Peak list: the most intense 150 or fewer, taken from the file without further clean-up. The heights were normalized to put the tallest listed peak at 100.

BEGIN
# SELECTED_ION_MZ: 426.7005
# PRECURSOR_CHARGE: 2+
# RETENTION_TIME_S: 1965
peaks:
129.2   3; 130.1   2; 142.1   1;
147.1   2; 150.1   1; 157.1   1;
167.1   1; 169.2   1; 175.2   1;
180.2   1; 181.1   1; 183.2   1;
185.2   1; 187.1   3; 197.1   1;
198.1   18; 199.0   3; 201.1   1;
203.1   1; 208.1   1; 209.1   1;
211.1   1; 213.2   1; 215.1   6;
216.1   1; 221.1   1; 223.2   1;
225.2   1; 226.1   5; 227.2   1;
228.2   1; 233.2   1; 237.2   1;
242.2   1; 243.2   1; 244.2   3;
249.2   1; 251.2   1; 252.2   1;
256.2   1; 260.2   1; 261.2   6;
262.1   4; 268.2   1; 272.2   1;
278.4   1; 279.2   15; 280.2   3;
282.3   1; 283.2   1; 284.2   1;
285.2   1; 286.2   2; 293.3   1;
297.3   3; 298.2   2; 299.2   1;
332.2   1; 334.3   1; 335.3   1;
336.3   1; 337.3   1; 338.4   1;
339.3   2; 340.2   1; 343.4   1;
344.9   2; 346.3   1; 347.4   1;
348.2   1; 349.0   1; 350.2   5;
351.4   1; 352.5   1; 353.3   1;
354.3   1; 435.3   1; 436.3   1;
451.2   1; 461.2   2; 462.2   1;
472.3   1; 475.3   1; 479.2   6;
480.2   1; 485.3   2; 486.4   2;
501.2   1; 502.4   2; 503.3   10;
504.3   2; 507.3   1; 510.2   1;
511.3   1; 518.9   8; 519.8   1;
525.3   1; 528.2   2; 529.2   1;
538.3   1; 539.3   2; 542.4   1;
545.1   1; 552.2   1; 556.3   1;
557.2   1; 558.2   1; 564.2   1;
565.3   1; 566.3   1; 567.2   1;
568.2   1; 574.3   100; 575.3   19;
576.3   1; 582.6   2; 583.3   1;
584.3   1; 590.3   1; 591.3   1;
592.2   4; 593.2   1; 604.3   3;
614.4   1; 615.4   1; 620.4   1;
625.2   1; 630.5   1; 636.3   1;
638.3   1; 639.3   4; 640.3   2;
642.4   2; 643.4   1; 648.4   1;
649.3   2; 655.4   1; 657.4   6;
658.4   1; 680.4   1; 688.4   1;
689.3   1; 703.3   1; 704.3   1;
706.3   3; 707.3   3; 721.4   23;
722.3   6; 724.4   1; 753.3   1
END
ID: MM[+15.9949]AEINK
ID confidence: 98%
Lower-ranked matches: none
Molecular formula: C34H61N9O12S2
Theoretical neutral mass: 851.3881 Da
Error: -1.9 ppm
Bond coverage: 6 of 6
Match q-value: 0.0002
Peak annotations:
261.2,y2
503.3,y4
574.3,y5
721.4,y6
279.2,b2
350.2,b3
479.2,b4
592.2,b5
706.3,b6
129.2,y1-18
244.2,y2-17
461.2,b4-18
480.2,b4 isotope
504.3,y4 isotope
575.3,y5 isotope
593.2,b5 isotope
722.3,y6 isotope

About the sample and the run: The sample: organism: Bdellovibrio bacteriovorus; material: cells; extract: sucrose gradient top fraction (soluble cytosolic proteins); method: LTQ Orbitrap Velos, CID, 120 min stepped gradient. Protein cleavage by trypsin. Fragmentation was carried out by CID. MS2 resolution: low (0.5 m/z tolerance).